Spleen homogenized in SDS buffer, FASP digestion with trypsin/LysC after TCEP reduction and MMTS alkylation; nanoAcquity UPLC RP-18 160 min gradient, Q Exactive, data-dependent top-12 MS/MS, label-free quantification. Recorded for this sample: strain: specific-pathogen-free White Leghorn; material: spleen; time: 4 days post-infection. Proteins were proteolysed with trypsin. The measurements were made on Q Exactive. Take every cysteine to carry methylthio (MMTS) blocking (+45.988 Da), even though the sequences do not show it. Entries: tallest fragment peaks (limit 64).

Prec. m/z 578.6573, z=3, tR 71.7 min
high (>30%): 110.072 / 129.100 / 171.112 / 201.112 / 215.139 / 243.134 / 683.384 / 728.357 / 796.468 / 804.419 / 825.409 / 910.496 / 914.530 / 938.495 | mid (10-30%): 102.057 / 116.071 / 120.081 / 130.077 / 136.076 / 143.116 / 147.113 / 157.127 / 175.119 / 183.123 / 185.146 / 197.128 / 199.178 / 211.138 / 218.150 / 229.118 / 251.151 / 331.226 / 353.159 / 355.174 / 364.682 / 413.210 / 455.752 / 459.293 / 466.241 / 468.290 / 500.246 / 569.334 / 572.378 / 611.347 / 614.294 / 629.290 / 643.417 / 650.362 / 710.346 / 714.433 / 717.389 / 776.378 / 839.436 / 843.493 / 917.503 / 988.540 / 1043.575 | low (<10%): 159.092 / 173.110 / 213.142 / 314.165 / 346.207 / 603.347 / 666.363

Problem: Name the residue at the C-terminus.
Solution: K, that is, lysine.

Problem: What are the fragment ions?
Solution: 110.072 -> imm(H); 147.113 -> y1; 218.150 -> y2; 229.118 -> b2; 353.159 -> int(NTH); 364.682 -> b6(2+); 413.210 -> b7(2+); 466.241 -> int(INTH); 468.290 -> y4; 500.246 -> int(LRDD); 666.363 -> y6-NH3; 683.384 -> y6; 710.346 -> b6-H2O; 728.357 -> b6; 796.468 -> y7; 825.409 -> b7; 910.496 -> a8; 938.495 -> b8

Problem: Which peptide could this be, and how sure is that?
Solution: VELRDDPIINTHLAK
Assignment confidence: confident, 99%
Probably mixed in: IEAEAAILQAK/2 at m/z 578.83, with 243.134 -> b2; 346.207 -> y3; 459.293 -> y4; 572.378 -> y5; 643.417 -> y6; 843.493 -> y8; 914.530 -> y9; 1043.575 -> y10